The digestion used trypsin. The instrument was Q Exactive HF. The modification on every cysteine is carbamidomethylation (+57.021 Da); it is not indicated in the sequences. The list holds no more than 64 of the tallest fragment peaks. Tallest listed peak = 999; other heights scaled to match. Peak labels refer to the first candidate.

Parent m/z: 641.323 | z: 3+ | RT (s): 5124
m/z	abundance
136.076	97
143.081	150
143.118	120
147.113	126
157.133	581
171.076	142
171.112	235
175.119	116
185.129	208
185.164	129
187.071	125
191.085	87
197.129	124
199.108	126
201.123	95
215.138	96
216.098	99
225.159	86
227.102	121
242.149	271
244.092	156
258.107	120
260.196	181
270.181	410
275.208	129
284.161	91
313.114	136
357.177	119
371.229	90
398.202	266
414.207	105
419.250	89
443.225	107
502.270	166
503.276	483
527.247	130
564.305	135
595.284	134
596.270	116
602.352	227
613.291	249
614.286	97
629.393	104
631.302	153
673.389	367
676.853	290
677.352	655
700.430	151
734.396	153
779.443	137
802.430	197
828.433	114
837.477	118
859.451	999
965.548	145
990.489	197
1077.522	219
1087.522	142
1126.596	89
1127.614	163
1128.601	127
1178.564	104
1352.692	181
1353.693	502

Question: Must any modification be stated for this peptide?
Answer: No modification to report.

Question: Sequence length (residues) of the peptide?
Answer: Number of residues: 18.

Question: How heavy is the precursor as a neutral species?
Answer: Applying (m/z − 1.00728) × 3 yields 1920.947 Da.

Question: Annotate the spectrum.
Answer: 147.113 [y1 +K] | 260.196 [y2 +L] | 503.276 [y4 +NE] | 602.352 [y5 +V] | 673.389 [y6 +A] | 802.430 [y7 +E] | 859.451 [y8 +G] | 990.489 [y9 +M] | 1077.522 [y10 +S] | 1178.564 [y11 +T] | 216.098 [b2 +QS] | 443.225 [b4 +NI] | 631.302 [b6 +TS] | 371.229 [y3-H2O] | 313.114 [b3-NH3] | 527.247 [b5-NH3] | 613.291 [b6-H2O] | 258.107 [int. GEA] | 357.177 [int. NEL]

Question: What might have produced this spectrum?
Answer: QSNITSLTSMGEAVNELK 0.99
Probable co-eluting peptide: DRVIASWMGAHAVELLR, charge 3, m/z 642.01; its peaks: 175.119 [y1] | 629.393 [y5] | 700.430 [y6] | 828.433 [b7] | 965.548 [y9]